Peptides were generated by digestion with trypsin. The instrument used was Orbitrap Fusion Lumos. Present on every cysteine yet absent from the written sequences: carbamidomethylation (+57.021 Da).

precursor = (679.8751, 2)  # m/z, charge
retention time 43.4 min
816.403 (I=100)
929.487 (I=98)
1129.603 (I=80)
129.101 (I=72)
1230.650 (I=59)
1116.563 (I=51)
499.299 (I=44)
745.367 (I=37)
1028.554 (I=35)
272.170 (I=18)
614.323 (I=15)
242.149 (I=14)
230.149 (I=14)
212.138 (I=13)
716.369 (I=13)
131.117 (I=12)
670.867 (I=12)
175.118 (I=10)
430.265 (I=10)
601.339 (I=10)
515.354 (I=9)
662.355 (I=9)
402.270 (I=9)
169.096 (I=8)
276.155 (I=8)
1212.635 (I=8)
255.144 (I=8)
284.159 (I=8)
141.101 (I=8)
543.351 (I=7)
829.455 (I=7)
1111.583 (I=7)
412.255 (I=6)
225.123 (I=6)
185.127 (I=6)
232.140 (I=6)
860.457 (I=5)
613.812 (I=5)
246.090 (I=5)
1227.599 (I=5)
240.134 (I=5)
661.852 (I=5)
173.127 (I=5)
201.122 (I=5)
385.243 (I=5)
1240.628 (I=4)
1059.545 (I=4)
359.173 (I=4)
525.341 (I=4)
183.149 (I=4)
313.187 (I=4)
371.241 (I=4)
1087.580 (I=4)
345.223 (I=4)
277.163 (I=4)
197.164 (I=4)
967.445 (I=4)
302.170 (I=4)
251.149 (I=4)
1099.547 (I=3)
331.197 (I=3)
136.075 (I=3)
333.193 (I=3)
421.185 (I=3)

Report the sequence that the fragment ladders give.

For the precursor at m/z 679.8751 in charge state 2+, the neutral mass is 1357.736 Da.

y ladder (C-terminus first), start = water + proton (19.018):
y1 175.118: +156.100 = R
y2 272.170: +97.052 = P
y3 371.241: +99.071 = V
y4 499.299: +128.058 = Q
y5 614.323: +115.024 = D
y6 745.367: +131.044 = M
y7 816.403: +71.036 = A
y8 929.487: +113.084 = L/I
y9 1028.554: +99.067 = V
y10 1129.603: +101.049 = T
y11 1230.650: +101.047 = T
Delta mass, final y ion to intact peptide (MH+): 128.09 = K

b ladder, starting at 1.007 for a proton, read from the N-terminus:
b2 230.149: +229.142 = possibly K + T (order not shown)
b3 331.197: +101.048 = T
b4 430.265: +99.068 = V
b5 543.351: +113.086 = L/I
b(n) 860.457: +317.106 = possibly M + W (order not shown)
b(n) 1087.580: +227.123 = possibly A + R, or L/I + N, or Q + V (order not shown)
MH+ less water exceeds the last b ion by 253.15, corresponding to possibly P + R (order not shown)

For the matched peptide, KTTVLAMDQVPR, the calculated mass is 1357.739 Da. Caveat: nothing in these steps tells L from I.

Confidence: very strong, 99%
Peak labels:
173.127,int TV-CO
175.118,y1
185.127,int LA
201.122,int TV
212.138,b2-H2O
230.149,b2
255.144,y2-NH3
272.170,y2
284.159,int TTV-H2O
302.170,int TTV
313.187,b3-H2O
331.197,b3
371.241,y3
385.243,int TVLA
402.270,a4
412.255,b4-H2O
430.265,b4
499.299,y4
515.354,a5
525.341,b5-H2O
543.351,b5
614.323,y5
670.867,precursor-H2O++
745.367,y6
816.403,y7
860.457,b8
929.487,y8
1028.554,y9
1087.580,b10
1111.583,y10-H2O
1129.603,y10
1212.635,y11-H2O
1230.650,y11
Further peaks fit a co-eluting peptide: LQGETLDQQLGR (2+), giving y2 232.140, b2 242.149, y3 345.223, y5 601.339, y6 716.369, y7 829.455, y9 1059.545, y10 1116.563